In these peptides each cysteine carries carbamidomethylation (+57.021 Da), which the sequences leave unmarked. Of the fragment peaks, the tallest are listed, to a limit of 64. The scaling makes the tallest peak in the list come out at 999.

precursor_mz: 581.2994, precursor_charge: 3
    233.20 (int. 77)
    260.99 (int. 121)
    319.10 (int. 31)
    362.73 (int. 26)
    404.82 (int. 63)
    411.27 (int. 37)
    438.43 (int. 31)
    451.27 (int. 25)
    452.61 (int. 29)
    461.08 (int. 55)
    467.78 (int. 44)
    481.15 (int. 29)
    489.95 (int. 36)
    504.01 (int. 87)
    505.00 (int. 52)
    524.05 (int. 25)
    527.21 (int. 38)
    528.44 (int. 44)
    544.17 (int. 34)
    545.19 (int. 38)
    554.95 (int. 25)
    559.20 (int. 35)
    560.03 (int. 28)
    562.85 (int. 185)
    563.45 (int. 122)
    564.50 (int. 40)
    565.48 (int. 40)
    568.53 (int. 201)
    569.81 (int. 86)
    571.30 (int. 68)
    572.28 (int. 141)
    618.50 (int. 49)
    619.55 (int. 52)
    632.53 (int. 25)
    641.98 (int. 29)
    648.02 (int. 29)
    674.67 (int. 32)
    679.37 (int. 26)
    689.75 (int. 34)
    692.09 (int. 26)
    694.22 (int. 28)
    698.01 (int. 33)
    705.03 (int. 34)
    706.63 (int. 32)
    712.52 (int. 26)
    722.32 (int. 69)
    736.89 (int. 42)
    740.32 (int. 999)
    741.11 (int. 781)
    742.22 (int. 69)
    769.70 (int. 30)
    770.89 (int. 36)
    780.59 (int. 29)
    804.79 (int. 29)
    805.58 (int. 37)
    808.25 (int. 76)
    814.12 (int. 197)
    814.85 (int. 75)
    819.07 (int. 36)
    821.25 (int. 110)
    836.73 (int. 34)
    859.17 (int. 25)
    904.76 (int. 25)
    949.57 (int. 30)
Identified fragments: 694.22 [y6], 808.25 [y7 +N], 559.20 [b5], 722.32 [b6 +Y], 821.25 [b7 +V]
First choice: FAQIVYVINDM[+15.9949]LGDK
Certainty: strong
Alternative assignments: none close
Modified residues: oxidation on M11 | Formula: C79H124N18O24S | Monoisotopic mass: 1740.8757 Da | Explained intensity: 6% | Backbone bonds with an ion: 5 of 14 | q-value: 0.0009 | Residues the ladder does not order: F1-V5, D10-K15

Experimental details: The sample is from Verticillium longisporum. Sample conditions: strain: Vl43; material: culture supernatant (exoproteome); medium: simulated xylem medium; time: 4 days in test medium after 4 days pre-culture. Digestion was done with trypsin. Peptides were fragmented with CID and the spectra were recorded on LTQ Orbitrap Velos. Fragment m/z values are accurate only to about 0.5.